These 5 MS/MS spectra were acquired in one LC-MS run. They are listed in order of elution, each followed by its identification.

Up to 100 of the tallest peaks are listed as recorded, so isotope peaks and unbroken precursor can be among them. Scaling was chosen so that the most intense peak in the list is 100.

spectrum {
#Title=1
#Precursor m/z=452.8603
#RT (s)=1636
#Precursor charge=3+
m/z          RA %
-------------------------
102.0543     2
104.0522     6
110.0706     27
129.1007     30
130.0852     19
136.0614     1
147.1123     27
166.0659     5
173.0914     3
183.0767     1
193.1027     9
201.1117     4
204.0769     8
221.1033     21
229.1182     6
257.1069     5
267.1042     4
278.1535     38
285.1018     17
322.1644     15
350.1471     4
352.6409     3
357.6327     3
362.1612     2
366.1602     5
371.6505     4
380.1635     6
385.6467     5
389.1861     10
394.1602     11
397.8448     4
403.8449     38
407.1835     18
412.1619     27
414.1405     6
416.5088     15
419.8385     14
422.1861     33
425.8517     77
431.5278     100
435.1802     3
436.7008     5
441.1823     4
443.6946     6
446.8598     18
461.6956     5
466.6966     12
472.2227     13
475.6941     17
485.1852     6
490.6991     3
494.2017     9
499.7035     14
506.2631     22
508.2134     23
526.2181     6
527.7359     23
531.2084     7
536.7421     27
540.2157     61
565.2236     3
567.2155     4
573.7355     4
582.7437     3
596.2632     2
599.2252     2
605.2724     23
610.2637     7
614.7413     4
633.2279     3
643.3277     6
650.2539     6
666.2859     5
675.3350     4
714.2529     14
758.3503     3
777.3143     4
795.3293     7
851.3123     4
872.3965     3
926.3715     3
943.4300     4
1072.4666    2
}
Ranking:
1. M(ox)HEANDHVEMK (confident, 99%)
Mods: oxidation on M1
Calculated mass: 1355.5598 Da
Protein match: F-BAR domain-containing protein (HPBE_LOCUS9834, A0A3P7ZEG5)
Explained peaks: y1 = 147.1123, y2 = 278.1535, y4 = 506.2631, y5 = 643.3277, y5^2 = 322.1644, y6 = 758.3503, y7 = 872.3965, y7^2 = 436.7008, y8 = 943.4300, y8^2 = 472.2227, y9 = 1072.4666, y9^2 = 536.7421, y10^2 = 605.2724, b2 = 285.1018, b3 = 414.1405, b4 = 485.1852, b5 = 599.2252, b6 = 714.2529, b6^2 = 357.6327, b7 = 851.3123, b8^2 = 475.6941, b9^2 = 540.2157, y1-17 = 130.0852, y3-18 = 389.1861, y9-18^2 = 527.7359, y10-18^2 = 596.2632, b2-64 = 221.1033, b3-64 = 350.1471, b6-64 = 650.2539, b9-18^2 = 531.2084, a2 = 257.1069, precursor-64^3 = 431.5278, precursor-18^3 = 446.8598, int VE = 229.1182, E immonium = 102.0543, M immonium = 104.0522, H immonium = 110.0706

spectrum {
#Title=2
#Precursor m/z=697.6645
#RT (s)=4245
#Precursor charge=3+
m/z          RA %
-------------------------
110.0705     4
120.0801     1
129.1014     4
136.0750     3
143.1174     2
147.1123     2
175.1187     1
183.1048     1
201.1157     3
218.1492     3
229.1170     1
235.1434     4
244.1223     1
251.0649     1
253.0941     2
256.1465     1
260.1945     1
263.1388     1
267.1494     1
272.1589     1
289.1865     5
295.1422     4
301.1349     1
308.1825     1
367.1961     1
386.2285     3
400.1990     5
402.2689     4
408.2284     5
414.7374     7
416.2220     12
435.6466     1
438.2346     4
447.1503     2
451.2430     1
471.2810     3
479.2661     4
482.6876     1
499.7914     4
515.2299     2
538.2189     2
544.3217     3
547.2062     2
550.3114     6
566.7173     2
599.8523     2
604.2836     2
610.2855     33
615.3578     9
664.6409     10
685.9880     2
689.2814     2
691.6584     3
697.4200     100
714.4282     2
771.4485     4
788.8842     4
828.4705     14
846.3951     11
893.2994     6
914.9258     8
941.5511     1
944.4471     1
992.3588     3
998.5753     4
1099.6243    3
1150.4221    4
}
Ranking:
1. VYHDC(mmts)NDVTGLGGVAKPGSR (confident, 99%)
Mods: methylthio (MMTS) blocking on C5
Calculated mass: 2089.9673 Da
Protein match: Transthyretin-like family protein (HPBE_LOCUS16577, A0A183G4U9)
Explained peaks: y1 = 175.1187, y4 = 416.2220, y5 = 544.3217, y6 = 615.3578, y6^2 = 308.1825, y7 = 714.4282, y8 = 771.4485, y8^2 = 386.2285, y9 = 828.4705, y9^2 = 414.7374, y10 = 941.5511, y10^2 = 471.2810, y11 = 998.5753, y11^2 = 499.7914, y12 = 1099.6243, y12^2 = 550.3114, y13^2 = 599.8523, y16^2 = 788.8842, y17^2 = 846.3951, y18^2 = 914.9258, y18^3 = 610.2855, y19^3 = 664.6409, b2 = 263.1388, b3 = 400.1990, b4 = 515.2299, b7 = 893.2994, b7^2 = 447.1503, b8 = 992.3588, b9^2 = 547.2062, b10 = 1150.4221, b13^2 = 689.2814, b10-18^2 = 566.7173, a2 = 235.1434, precursor-18^3 = 691.6584, int HD = 253.0941, int TGL = 272.1589, H immonium = 110.0705, Y immonium = 136.0750

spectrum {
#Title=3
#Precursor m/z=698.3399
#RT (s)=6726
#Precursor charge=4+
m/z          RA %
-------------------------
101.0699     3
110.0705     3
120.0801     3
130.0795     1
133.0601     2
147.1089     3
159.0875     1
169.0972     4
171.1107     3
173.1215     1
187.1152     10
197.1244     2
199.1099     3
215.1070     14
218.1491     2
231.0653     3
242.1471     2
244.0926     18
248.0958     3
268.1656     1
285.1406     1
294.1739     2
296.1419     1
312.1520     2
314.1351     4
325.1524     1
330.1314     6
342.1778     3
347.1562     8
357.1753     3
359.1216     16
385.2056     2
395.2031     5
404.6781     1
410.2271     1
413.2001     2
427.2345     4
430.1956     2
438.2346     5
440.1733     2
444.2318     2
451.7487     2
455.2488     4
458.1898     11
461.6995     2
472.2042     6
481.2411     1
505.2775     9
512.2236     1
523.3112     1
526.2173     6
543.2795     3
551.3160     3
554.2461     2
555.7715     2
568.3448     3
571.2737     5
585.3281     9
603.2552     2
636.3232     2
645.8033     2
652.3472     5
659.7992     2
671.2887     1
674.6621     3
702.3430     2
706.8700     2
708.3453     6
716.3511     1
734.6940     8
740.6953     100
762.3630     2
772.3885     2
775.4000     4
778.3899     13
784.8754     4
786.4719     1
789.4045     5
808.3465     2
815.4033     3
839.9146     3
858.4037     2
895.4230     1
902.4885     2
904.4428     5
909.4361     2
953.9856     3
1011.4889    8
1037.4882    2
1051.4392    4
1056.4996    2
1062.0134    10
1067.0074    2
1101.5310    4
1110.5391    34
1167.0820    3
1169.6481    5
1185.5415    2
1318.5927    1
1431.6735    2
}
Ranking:
1. VDDQLPTDVEEHNEPGLLHFPNFK (confident, 99%)
Mods: none
Calculated mass: 2789.3297 Da
Protein match: Basement membrane proteoglycan (HPBE_LOCUS6494, A0A183FI25)
Explained peaks: y4 = 505.2775, y5 = 652.3472, y6 = 789.4045, y6^2 = 395.2031, y7 = 902.4885, y7^2 = 451.7487, y10 = 1169.6481, y10^2 = 585.3281, y12^2 = 706.8700, y13^2 = 775.4000, y14^2 = 839.9146, y15^2 = 904.4428, y16^2 = 953.9856, y16^3 = 636.3232, y17^2 = 1011.4889, y17^3 = 674.6621, y18^2 = 1062.0134, y18^3 = 708.3453, y19^2 = 1110.5391, y19^3 = 740.6953, y20^2 = 1167.0820, y20^3 = 778.3899, b3 = 330.1314, b4 = 458.1898, b5 = 571.2737, y19-18^2 = 1101.5310, b4-18 = 440.1733, b5-17 = 554.2461, a4 = 430.1956, a5 = 543.2795, int PT = 199.1099, int DQ = 244.0926, int PGL = 268.1656, int PTD = 314.1351, int DQL = 357.1753, int DDQ = 359.1216, int PTDV = 413.2001, int DDQL = 472.2042, int PTDVEE = 671.2887, Q immonium = 101.0699, H immonium = 110.0705, F immonium = 120.0801

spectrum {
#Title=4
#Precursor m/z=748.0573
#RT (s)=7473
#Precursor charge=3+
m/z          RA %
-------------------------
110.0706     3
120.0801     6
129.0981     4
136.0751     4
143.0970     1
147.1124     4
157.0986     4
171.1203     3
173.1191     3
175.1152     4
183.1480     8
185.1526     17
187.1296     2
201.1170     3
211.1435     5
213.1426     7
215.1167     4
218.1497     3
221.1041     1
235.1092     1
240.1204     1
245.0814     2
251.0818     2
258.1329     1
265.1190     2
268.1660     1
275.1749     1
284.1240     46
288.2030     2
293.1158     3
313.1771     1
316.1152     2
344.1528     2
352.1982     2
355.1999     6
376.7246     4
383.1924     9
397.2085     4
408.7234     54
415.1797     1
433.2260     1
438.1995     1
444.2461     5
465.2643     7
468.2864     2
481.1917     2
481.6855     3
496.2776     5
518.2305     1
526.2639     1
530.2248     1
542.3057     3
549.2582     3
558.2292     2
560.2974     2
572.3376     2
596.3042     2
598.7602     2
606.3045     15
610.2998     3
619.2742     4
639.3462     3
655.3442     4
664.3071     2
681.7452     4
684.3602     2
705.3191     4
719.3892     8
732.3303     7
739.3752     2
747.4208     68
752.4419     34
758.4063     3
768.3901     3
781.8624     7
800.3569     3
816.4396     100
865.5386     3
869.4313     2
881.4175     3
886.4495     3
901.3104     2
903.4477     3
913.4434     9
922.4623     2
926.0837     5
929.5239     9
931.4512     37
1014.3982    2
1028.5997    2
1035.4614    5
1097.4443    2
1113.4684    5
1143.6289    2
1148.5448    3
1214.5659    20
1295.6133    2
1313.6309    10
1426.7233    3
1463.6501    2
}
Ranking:
1. YEGPTAGAALPADVLPLGNM(ox)IR (probable, 90%)
Mods: oxidation on M20
Calculated mass: 2241.1464 Da
Protein match: Venom allergen/ancylostoma secreted protein-like 1 isoform 1 (G4XWW3)
Explained peaks: y2 = 288.2030, y5 = 606.3045, y6 = 719.3892, y7 = 816.4396, y7^2 = 408.7234, y8 = 929.5239, y8^2 = 465.2643, y9 = 1028.5997, y10 = 1143.6289, b2 = 293.1158, b6 = 619.2742, b10 = 931.4512, b13 = 1214.5659, b14 = 1313.6309, b15 = 1426.7233, y5-64 = 542.3057, y7-64 = 752.4419, y7-64^2 = 376.7246, b5-18 = 530.2248, b9-18 = 800.3569, b10-18 = 913.4434, b14-18 = 1295.6133, a2 = 265.1190, int LP-28 = 183.1480, int LP = 211.1435, int PLG = 268.1660, int EGP = 284.1240, int PADV = 383.1924, int LPAD = 397.2085, int PADVL = 496.2776, Y immonium = 136.0751

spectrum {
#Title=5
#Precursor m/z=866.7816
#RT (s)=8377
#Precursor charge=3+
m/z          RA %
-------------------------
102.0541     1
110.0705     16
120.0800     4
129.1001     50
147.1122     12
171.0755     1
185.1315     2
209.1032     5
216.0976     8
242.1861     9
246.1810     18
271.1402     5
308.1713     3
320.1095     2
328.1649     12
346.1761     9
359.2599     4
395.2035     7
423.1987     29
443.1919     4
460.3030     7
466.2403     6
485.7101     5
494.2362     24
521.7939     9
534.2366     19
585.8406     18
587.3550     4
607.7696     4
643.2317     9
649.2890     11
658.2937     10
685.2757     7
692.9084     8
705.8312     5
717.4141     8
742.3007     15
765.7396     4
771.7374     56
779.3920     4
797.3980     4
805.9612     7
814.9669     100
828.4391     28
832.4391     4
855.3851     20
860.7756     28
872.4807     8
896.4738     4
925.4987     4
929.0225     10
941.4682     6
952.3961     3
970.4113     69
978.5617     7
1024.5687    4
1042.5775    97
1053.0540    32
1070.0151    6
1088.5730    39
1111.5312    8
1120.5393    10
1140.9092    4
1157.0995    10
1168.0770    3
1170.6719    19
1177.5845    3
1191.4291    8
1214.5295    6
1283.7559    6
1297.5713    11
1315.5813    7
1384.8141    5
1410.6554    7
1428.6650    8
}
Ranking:
1. DGIHAC(mmts)VIDPFTIKPLDQETIVK (confident, 99%)
Mods: methylthio (MMTS) blocking on C6
Calculated mass: 2597.3233 Da
Protein match: transketolase (HPBE_LOCUS24200, A0A183GND1)
Explained peaks: y1 = 147.1122, y2 = 246.1810, y6 = 717.4141, y7 = 832.4391, y9 = 1042.5775, y9^2 = 521.7939, y10 = 1170.6719, y10^2 = 585.8406, y11 = 1283.7559, y12 = 1384.8141, y12^2 = 692.9084, y14^2 = 814.9669, y15^2 = 872.4807, y16^2 = 929.0225, y17^2 = 978.5617, y18^2 = 1053.0540, y19^2 = 1088.5730, y20^2 = 1157.0995, y20^3 = 771.7374, y22^3 = 828.4391, b4 = 423.1987, b5 = 494.2362, b6 = 643.2317, b7 = 742.3007, b8 = 855.3851, b9 = 970.4113, b9^2 = 485.7101, b10^2 = 534.2366, b11 = 1214.5295, b11^2 = 607.7696, b12 = 1315.5813, b12^2 = 658.2937, b13 = 1428.6650, b17^2 = 941.4682, b19^2 = 1070.0151, b20^2 = 1120.5393, y9-18 = 1024.5687, y14-18^2 = 805.9612, b9-18 = 952.3961, b12-18 = 1297.5713, b12-18^2 = 649.2890, b13-18 = 1410.6554, b13-18^2 = 705.8312, b20-18^2 = 1111.5312, b21-18^2 = 1168.0770, a4 = 395.2035, a5 = 466.2403, precursor-18^3 = 860.7756, int HA = 209.1032, int IK = 242.1861, int GIH = 308.1713, int AC(mmts)V = 320.1095, int PFT-18 = 328.1649, int PFT = 346.1761, int PFTIK = 587.3550, E immonium = 102.0541, H immonium = 110.0705, F immonium = 120.0800

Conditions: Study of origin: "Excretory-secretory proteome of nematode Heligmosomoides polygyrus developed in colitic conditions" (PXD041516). The biological source of the sample is Heligmosomoides polygyrus bakeri. Conditions of this sample: material: excretory-secretory products; time: L4 stage (6 days post infection). The proteins underwent trypsin digestion. Instrument = LTQ Orbitrap Elite.